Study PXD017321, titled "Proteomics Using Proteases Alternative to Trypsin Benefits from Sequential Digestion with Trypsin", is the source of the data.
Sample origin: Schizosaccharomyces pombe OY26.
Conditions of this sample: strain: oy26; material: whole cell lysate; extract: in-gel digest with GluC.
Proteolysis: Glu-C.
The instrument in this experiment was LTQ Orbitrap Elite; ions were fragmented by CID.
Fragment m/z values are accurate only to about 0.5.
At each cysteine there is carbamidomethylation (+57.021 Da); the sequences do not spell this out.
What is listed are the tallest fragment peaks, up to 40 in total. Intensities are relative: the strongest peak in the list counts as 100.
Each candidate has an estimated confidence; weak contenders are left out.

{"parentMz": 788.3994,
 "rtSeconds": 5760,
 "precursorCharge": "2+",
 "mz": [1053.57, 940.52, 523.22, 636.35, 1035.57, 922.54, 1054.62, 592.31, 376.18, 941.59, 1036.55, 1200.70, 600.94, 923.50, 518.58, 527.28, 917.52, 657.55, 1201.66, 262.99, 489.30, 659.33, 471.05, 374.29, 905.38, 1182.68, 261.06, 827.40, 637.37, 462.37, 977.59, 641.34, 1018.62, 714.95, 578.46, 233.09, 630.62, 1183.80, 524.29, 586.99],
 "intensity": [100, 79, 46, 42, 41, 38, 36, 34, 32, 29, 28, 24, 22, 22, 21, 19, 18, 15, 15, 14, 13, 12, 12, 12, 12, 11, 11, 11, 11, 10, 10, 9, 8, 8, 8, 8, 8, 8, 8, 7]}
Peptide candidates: {"EAEKNSPAIIFIDE": 0.99}
PTMs: none
Elemental formula: C70H110N16O25
Theoretical neutral mass: 1574.7828 Da
Bond coverage: 6 of 13
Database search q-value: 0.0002
Precursor neutral mass: 1574.784 Da
Residues whose order the peaks leave open: E1-S6, P7-A8, D13-E14
Ions assigned: [(262.99, "y2"), (376.18, "y3"), (523.22, "y4"), (524.29, "y4 isotope"), (527.28, "b10++"), (600.94, "b11++"), (636.35, "y5"), (637.37, "y5 isotope"), (641.34, "b6-H2O"), (657.55, "b12++"), (659.33, "b6"), (714.95, "b13++ or y13-H2O++"), (827.40, "b8"), (917.52, "y8"), (922.54, "b9-H2O"), (940.52, "b9"), (941.59, "b9 isotope"), (1035.57, "b10-H2O"), (1053.57, "b10"), (1054.62, "b10 isotope"), (1182.68, "b11-H2O"), (1183.80, "b11-H2O isotope"), (1200.70, "b11"), (1201.66, "b11 isotope")]